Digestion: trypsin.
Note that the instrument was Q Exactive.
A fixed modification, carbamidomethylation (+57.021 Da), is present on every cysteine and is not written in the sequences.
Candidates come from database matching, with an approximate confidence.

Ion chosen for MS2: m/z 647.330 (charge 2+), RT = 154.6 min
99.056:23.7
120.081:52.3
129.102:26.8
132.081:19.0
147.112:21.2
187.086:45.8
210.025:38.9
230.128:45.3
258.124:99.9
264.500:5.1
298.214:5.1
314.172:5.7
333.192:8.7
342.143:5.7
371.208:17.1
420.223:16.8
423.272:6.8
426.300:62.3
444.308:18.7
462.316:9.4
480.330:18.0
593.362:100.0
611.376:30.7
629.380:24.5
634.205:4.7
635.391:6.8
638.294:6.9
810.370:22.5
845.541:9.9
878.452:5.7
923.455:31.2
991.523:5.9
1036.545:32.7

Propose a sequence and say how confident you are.
AWLLDQFSWK, 90%

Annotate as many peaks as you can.
120.081 F immonium | 129.102 y1-H2O | 147.112 y1 | 230.128 a2 | 258.124 b2 | 333.192 y2 | 371.208 b3 | 420.223 y3 | 810.370 y6 | 923.455 y7 | 1036.545 y8

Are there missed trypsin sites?
Zero.

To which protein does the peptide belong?
Nicotinate phosphoribosyltransferase (nprt-1, Q95XX1), residues 265 to 274.

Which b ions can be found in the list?
b2 and b3.

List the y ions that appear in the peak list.
y1, y2, y3, y6, y7 and y8.